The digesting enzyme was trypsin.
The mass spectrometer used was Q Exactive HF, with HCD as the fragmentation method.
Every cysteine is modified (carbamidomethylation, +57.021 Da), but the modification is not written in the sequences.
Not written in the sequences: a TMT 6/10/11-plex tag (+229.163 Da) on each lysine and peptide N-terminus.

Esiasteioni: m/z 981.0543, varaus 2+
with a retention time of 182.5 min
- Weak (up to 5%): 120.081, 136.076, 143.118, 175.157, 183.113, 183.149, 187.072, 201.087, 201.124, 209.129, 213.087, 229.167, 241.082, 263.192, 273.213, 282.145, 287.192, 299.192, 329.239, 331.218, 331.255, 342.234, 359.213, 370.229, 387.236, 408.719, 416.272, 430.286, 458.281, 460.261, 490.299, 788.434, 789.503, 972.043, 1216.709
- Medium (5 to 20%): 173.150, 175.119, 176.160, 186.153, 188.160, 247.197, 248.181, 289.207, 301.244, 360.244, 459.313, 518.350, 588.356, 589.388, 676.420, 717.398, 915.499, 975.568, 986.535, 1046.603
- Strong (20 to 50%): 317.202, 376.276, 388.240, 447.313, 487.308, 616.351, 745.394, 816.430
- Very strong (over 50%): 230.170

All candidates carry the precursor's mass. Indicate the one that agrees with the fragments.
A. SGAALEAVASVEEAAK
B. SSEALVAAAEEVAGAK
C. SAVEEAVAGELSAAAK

The answer is C.

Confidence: near certain
Peak annotations:
y1: 376.28
y2: 447.31
y3: 518.35
y4: 589.39
y5: 676.42
y6: 789.50
y8: 975.57
y9: 1046.60
y11: 1216.71
b1: 317.20
b2: 388.24
b3: 487.31
b4: 616.35
b5: 745.39
b6: 816.43
b7: 915.50
b8: 986.54
y2-NH3: 430.29
b2-H2O: 370.23
a1: 289.21
a2: 360.24
a3: 459.31
a4: 588.36
a5: 717.40
a6: 788.43
precursor-H2O²⁺: 972.04
int(LS-H2O): 183.11
int(GE): 187.07
int(EA): 201.09
int(LS): 201.12
cleaved tag: 230.17